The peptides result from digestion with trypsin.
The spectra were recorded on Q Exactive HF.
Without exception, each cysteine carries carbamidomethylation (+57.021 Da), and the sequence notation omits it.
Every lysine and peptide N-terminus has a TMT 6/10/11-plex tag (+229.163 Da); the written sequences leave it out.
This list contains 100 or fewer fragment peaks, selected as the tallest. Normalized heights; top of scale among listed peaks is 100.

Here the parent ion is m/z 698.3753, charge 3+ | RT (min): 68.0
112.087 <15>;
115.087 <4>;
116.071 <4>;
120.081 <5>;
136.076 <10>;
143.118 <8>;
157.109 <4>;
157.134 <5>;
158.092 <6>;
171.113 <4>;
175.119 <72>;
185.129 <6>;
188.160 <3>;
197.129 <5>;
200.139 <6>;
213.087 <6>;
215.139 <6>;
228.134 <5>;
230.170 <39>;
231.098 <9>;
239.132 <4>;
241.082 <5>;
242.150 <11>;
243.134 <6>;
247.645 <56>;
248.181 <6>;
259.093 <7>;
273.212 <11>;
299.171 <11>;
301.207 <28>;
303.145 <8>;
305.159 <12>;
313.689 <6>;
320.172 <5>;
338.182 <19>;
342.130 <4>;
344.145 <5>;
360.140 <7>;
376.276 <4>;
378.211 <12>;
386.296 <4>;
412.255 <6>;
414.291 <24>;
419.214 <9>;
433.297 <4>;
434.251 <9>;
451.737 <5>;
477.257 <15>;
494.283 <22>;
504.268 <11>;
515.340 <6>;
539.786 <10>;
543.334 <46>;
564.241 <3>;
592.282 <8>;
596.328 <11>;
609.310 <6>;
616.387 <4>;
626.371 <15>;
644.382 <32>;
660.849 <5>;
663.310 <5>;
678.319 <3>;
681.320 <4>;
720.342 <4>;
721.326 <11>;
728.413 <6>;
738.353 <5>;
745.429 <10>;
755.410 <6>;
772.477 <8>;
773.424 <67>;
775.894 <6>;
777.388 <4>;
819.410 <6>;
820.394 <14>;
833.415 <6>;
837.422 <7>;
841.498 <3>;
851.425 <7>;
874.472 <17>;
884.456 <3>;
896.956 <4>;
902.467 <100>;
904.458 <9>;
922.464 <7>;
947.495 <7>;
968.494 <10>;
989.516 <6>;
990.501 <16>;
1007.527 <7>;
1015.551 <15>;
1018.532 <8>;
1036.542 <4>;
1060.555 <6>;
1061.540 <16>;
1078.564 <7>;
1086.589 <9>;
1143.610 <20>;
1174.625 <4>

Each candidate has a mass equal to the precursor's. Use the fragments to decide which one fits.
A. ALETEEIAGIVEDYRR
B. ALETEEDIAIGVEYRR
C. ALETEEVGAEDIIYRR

The answer is A, ALETEEIAGIVEDYRR. Matched b and y ion counts: 25 for A, 13 for B and 13 for C.

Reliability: 99%
Identified fragments: {"immonium R-NH3": 112.087, "immonium Y": 136.076, "int(GI-CO)": 143.118, "y1-H2O": 157.109, "int(IA-CO)": 157.134, "y1-NH3": 158.092, "int(GI)": 171.113, "y1": 175.119, "int(IA)": 185.129, "int(ET-H2O)": 213.087, "int(LE-CO)": 215.139, "intact tag": 230.170, "int(ET)": 231.098, "y3-NH3++": 239.132, "int(EE-H2O)": 241.082, "int(IAG)": 242.150, "int(LE)": 243.134, "y3++": 247.645, "int(EE)": 259.093, "a1": 273.212, "b1": 301.207, "y4++": 305.159, "int(YR)": 320.172, "int(ETE-H2O)": 342.130, "int(VED)": 344.145, "int(ETE)": 360.140, "a2": 386.296, "b2": 414.291, "y6++": 419.214, "y3-NH3": 477.257, "y3": 494.283, "y8++": 504.268, "a3": 515.340, "y9++": 539.786, "b3": 543.334, "int(EDYR)": 564.241, "y4-NH3": 592.282, "y10++": 596.328, "y4": 609.310, "a4": 616.387, "b4-H2O": 626.371, "b4": 644.382, "y11++": 660.849, "y5-H2O": 720.342, "y5-NH3": 721.326, "y5": 738.353, "a5": 745.429, "b5-H2O": 755.410, "b5": 773.424, "y13++": 775.894, "y6-H2O": 819.410, "y6-NH3": 820.394, "y6": 837.422, "a6": 874.472, "b6-H2O": 884.456, "y15++": 896.956, "b6": 902.467, "y8-H2O": 989.516, "y8-NH3": 990.501, "y8": 1007.527, "b7": 1015.551, "y9-H2O": 1060.555, "y9-NH3": 1061.540, "y9": 1078.564, "b8": 1086.589, "b9": 1143.610, "y10-NH3": 1174.625}